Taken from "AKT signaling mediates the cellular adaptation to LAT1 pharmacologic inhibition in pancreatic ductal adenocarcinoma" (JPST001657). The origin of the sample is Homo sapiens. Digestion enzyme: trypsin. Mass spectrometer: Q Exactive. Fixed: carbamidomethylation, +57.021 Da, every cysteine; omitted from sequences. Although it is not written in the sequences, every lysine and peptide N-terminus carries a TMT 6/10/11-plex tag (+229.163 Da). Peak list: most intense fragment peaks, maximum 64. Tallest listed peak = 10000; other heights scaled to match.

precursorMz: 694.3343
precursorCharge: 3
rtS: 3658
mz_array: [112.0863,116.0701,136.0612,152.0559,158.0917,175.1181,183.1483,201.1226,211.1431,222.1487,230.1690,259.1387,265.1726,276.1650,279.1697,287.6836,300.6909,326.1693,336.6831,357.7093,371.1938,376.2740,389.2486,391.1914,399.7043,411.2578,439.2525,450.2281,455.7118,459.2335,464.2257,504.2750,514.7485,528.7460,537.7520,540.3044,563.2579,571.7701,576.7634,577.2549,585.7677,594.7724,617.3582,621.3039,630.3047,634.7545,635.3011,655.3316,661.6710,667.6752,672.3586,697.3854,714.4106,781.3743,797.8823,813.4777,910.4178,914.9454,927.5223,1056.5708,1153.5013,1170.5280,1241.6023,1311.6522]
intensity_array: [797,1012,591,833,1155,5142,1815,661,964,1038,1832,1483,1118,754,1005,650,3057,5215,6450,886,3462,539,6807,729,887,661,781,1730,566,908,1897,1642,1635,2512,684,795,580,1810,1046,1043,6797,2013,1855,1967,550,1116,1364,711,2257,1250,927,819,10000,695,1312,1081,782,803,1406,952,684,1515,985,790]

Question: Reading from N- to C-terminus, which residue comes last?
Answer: Residue: arginine (R).

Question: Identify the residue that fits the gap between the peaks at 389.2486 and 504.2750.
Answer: Spacing 115.0264 -> aspartate (D), residue mass 115.0269.

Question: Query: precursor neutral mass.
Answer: 2079.981 Da; that is (m/z − 1.00728) times 3.

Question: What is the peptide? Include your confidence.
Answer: GRNDS(+79.97)GEENVPLDLTR
Probability: 99%
Runners-up: none found

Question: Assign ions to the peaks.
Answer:
m/z 175.1181: y1 +R
m/z 276.1650: y2 +T
m/z 389.2486: y3 +L
m/z 504.2750: y4 +D
m/z 617.3582: y5 +L
m/z 714.4106: y6 +P
m/z 357.7093: y6(2+)
m/z 813.4777: y7 +V
m/z 927.5223: y8 +N
m/z 1056.5708: y9 +E
m/z 222.1487: b2(2+) +GR
m/z 279.1697: b3(2+) +N
m/z 672.3586: b4 +D
m/z 336.6831: b4(2+)
m/z 634.7545: b9(2+)
m/z 158.0917: y1-17
m/z 259.1387: y2-17
m/z 697.3854: y6-17
m/z 1311.6522: y12-98
m/z 540.3044: b3-17
m/z 655.3316: b4-17
m/z 371.1938: b5-98(2+)
m/z 399.7043: b6-98(2+)
m/z 464.2257: b7-98(2+)
m/z 528.7460: b8-98(2+)
m/z 1170.5280: b9-98
m/z 585.7677: b9-98(2+)
m/z 635.3011: b10-98(2+)
m/z 797.8823: b13-98(2+)
m/z 661.6710: prec-98(3+)
m/z 183.1483: internal PL-28
m/z 211.1431: internal PL
m/z 326.1693: internal PLD
m/z 439.2525: internal PLDL
m/z 112.0863: immonium R-17
m/z 230.1690: intact tag

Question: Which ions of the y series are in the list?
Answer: y1, y2, y3, y4, y5, y6, y7, y8 and y9.